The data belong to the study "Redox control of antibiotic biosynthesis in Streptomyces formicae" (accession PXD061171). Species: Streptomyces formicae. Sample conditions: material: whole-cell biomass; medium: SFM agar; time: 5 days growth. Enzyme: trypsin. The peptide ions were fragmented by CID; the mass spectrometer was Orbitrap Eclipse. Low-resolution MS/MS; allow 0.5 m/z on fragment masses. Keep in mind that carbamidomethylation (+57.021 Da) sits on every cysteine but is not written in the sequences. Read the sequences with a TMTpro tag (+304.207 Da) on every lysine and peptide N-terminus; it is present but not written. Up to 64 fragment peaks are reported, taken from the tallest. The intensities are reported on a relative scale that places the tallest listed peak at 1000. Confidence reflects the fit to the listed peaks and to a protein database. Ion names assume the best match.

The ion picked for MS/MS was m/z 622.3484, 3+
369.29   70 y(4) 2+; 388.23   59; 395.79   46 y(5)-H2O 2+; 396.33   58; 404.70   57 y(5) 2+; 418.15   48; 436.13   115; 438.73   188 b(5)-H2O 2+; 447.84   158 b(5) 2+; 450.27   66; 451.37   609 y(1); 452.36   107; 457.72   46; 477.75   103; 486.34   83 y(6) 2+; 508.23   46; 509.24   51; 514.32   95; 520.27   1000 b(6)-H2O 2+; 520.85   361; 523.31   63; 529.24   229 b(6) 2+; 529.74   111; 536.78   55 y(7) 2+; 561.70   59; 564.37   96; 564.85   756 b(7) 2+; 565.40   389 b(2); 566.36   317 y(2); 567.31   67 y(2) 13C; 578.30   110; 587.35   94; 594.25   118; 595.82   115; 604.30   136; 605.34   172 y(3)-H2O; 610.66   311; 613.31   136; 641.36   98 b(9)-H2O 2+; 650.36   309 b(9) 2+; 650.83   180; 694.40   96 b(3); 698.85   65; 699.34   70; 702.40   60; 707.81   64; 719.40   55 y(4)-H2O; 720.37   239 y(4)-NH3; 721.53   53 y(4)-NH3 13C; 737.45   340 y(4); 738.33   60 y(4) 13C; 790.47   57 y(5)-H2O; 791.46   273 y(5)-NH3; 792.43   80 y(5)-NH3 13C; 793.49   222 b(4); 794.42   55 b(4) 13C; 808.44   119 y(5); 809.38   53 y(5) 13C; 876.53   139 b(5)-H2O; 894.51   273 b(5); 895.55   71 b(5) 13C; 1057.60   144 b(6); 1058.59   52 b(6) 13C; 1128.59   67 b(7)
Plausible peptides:
#1 FLEVTYANGDK 0.99
Modified residues: only the fixed ones
Calculated mass: 1864.0228 Da
Explained intensity: 71%
Cleavages seen: 8 of 10
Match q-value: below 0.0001
Protein: AAA ATPase forming ring-shaped complexes (arc, A0A291Q4L0)
Residues: 473-483
Order not fixed by the main ion series: F1-L2, N8-G9